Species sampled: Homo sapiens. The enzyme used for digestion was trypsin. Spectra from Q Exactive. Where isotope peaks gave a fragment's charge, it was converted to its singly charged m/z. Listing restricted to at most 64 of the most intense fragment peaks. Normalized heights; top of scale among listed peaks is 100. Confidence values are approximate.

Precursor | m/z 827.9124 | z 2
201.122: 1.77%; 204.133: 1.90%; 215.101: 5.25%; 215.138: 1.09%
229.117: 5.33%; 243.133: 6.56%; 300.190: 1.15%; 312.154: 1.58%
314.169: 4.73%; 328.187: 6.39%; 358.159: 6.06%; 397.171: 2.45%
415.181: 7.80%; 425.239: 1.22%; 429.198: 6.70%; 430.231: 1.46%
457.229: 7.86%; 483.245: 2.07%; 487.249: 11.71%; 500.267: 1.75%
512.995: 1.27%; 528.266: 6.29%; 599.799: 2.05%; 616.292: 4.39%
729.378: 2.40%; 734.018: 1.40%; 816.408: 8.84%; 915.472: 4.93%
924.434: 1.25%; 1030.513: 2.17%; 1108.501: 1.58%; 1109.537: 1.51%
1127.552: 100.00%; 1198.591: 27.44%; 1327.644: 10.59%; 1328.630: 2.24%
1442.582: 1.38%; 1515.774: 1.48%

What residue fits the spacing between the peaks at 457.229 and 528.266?
The residue matching the gap of 71.037 is alanine (A), residue mass 71.037.

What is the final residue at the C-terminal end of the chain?
K, lysine.

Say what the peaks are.
204.133 = y2, 430.231 = y4, 487.249 = y5, 616.292 = y6, 729.378 = y7, 816.408 = y8, 915.472 = y9, 1030.513 = y10, 1127.552 = y11, 1198.591 = y12, 599.799 = y12^2, 1327.644 = y13, 215.101 = b2, 328.187 = b3, 457.229 = b4, 528.266 = b5, 1109.537 = y11-18, 300.190 = a3, 500.267 = a5, 201.122 = SL internal, 215.138 = IE-28 internal, 229.117 = DI internal, 243.133 = IE internal, 312.154 = PDV internal, 314.169 = IEA internal, 358.159 = DIE internal, 429.198 = DIEA internal

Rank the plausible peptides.
VDIEAPDVSLEGPEGK
Certainty: 0.99